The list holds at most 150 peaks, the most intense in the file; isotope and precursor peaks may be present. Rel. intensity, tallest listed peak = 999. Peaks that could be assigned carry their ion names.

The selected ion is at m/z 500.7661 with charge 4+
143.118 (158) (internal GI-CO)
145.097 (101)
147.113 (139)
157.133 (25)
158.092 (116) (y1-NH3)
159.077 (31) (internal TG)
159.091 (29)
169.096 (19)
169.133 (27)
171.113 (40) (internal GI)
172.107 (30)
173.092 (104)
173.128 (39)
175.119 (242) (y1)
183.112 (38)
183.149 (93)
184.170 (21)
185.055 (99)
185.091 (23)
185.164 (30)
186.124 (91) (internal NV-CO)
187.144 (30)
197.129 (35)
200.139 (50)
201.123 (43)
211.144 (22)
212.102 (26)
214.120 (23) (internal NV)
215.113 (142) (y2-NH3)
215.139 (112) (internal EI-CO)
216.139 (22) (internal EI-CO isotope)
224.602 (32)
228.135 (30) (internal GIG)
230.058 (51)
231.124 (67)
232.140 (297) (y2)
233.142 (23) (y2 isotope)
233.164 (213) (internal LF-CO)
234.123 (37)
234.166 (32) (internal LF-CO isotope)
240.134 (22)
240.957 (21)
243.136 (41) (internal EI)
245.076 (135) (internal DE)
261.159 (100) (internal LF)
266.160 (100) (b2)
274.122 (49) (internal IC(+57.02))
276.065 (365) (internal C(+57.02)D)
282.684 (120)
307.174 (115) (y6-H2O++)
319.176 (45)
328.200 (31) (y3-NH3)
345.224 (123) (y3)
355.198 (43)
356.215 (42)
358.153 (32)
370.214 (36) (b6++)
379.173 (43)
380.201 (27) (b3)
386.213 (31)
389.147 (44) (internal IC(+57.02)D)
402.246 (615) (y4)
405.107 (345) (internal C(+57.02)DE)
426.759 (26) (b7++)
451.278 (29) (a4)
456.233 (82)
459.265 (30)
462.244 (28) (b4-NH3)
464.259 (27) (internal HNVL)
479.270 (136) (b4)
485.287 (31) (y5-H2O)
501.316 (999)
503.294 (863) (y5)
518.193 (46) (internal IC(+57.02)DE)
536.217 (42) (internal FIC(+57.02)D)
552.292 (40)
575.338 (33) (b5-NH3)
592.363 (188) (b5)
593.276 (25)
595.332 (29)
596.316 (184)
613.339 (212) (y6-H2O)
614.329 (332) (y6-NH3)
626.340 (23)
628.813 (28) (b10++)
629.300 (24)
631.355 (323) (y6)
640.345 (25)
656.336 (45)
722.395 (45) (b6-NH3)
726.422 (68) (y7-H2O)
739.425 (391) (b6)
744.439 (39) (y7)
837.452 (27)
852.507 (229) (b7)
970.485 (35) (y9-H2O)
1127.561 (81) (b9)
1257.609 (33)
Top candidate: KHNVLFIC(+57.02)DEIQTGIGR
Probability correct: 99%
Mods: carbamidomethylation on C8; Chemical formula: C87H142N26O26S; Monoisotopic mass: 1999.0309 Da; Bond coverage: 14 of 16; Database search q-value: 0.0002; Protein: Ornithine aminotransferase (BJF96_g1823, A0A2J8F4Y4); Organism: Verticillium dahliae; Measured neutral mass: 1999.035 Da; Residues the ladder does not order: K1-H2, C8-D9

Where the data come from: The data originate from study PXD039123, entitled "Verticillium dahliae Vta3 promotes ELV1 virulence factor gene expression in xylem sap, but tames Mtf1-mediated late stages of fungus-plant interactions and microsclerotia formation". This one is from Verticillium dahliae JR2. The sample: strain: JR2; material: mycelium; medium: potato dextrose medium; time: 5 days growth; extract: GFP-Trap pull-down eluate. The peptides result from digestion with trypsin. Instrument: Q Exactive HF. Note that fragments of known charge are reported as if singly charged.